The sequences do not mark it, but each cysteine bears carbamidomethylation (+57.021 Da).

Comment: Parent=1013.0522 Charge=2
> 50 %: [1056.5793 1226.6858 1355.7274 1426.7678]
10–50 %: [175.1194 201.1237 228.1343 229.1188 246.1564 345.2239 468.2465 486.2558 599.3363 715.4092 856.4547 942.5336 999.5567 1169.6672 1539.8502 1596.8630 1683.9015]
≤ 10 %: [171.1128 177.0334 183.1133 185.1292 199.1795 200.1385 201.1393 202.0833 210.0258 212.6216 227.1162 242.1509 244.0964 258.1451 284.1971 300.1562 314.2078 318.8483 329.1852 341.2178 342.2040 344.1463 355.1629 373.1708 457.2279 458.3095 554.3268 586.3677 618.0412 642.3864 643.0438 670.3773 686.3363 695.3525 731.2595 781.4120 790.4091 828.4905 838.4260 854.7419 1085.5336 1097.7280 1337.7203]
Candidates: {"DLLSGLAEGLGGNIEQLVAR": "very strong"}
Monoisotopic mass: 2024.0902 Da; Error: -0.2 ppm; Matched intensity: 87%; Backbone bonds with an ion: 18 of 19; From protein: Transportin-1 (TNPO1, Q92973); Location: 654-673; Neutral mass: 2024.090 Da; Order not shown by the fragments: D1-L2
Annotated peaks:
| m/z | ion |
|---|---|
| 175.12 | y1 |
| 246.16 | y2 |
| 345.22 | y3 |
| 458.31 | y4 |
| 586.37 | y5 |
| 715.41 | y6 |
| 828.49 | y7 |
| 942.53 | y8 |
| 999.56 | y9 |
| 1056.58 | y10 |
| 1169.67 | y11 |
| 1226.69 | y12 |
| 1355.73 | y13 |
| 1426.77 | y14 |
| 1539.85 | y15 |
| 1596.86 | y16 |
| 1683.90 | y17 |
| 229.12 | b2 |
| 342.20 | b3 |
| 486.26 | b5 |
| 599.34 | b6 |
| 670.38 | b7 |
| 1337.72 | y13-H2O |
| 468.25 | b5-H2O |
| 781.41 | b8-H2O |
| 838.43 | b9-H2O |
| 201.12 | a2 |
| 314.21 | a3 |
| 642.39 | a7 |
| 171.11 | int(GL) |
| 185.13 | int(LA) |
| 200.14 | int(NI-CO) |
| 228.13 | int(NI) |
| 242.15 | int(QL) |
| 258.15 | int(LSG) |
| 284.20 | int(LVA) |
| 300.16 | int(EGL) |
| 341.22 | int(QLV) |

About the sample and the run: Species: Homo sapiens. Conditions of this sample: material: lung tissue; clinical group: lung adenocarcinoma tumor; method: nanoLC-MS/MS, Q Exactive Plus, data-dependent, label-free. MS2 fragmentation method: HCD.